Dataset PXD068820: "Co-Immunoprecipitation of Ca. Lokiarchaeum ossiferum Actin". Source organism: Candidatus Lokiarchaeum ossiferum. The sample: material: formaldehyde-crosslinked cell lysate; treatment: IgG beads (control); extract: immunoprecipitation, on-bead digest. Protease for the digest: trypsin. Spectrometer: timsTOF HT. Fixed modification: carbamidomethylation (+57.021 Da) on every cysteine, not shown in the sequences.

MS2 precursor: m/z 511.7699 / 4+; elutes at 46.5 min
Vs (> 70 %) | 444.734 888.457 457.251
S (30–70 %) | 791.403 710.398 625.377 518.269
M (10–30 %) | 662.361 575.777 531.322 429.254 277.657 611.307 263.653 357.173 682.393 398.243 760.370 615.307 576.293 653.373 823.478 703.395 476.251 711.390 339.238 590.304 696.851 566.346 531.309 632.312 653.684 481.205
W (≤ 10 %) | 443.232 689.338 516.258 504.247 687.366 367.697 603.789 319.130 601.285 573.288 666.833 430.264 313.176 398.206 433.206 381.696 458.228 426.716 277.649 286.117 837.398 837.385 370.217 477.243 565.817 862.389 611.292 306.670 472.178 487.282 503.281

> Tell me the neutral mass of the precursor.
2043.050 Da; that is (m/z − 1.00728) times 4.

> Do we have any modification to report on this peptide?
None to report.

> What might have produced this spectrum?
1. SNRVPVGLADFPEMVERK, probability 99%

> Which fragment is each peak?
531.322 → y4
662.361 → y5
791.403 → y6
888.457 → y7
444.734 → y7(2+)
518.269 → y8(2+)
575.777 → y9(2+)
611.307 → y10(2+)
457.251 → b4
277.657 → b5(2+)
653.373 → b6
710.398 → b7
823.478 → b8
429.254 → a4
625.377 → a6
370.217 → int(NRV)
516.258 → int(MVER)